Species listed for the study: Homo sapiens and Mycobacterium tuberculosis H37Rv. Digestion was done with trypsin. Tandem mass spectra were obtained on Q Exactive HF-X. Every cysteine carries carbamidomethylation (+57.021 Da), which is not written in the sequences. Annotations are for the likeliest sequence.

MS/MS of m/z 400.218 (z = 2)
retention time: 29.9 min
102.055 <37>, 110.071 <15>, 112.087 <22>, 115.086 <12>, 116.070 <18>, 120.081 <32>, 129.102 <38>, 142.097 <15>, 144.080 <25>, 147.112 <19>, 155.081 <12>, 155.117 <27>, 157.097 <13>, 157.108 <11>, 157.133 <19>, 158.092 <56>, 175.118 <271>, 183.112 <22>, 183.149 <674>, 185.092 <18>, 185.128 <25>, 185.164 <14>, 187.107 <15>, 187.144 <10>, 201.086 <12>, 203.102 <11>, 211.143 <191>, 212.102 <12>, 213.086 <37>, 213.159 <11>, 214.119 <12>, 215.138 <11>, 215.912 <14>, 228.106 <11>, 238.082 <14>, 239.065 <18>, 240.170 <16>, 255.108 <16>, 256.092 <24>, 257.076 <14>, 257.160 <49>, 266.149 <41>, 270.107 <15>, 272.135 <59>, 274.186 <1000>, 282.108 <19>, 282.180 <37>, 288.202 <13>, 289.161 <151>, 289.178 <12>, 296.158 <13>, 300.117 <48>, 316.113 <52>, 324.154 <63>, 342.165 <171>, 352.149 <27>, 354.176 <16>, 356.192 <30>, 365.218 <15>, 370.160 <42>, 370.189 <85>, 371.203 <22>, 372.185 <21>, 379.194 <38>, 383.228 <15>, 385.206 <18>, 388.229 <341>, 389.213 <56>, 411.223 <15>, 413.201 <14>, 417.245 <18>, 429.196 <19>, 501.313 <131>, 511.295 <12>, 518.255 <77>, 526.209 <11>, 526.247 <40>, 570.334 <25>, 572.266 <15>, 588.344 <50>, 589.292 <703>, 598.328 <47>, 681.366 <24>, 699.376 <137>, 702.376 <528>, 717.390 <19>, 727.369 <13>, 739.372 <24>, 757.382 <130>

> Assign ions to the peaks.
immonium E = 102.055, immonium R-NH3 = 112.087, y1-H2O = 157.108, internal LA-CO = 157.133, y1-NH3 = 158.092, y1 = 175.118, a2 = 183.149, internal LA = 185.128, internal AE = 201.086, b2 = 211.143, y2-NH3 = 257.160, y2 = 274.186, b3 = 282.180, internal AED = 316.113, y3-H2O = 371.203, y3-NH3 = 372.185, a4 = 383.228, y3 = 389.213, b4 = 411.223, internal LAED = 429.196, y4 = 518.255, b5 = 526.247, y5-NH3 = 572.266, y5 = 589.292, y6 = 702.376

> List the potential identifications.
PLAEDVR (very high)

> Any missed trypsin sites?
No missed cleavages.

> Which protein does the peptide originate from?
Apolipoprotein A-IV (APOA4, P06727, Homo sapiens), residues 269 to 275.

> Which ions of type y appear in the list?
y1, y2, y3, y4, y5 and y6.

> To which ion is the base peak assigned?
m/z 274.186 represents y2, namely the last 2 residues (VR), charge 1+.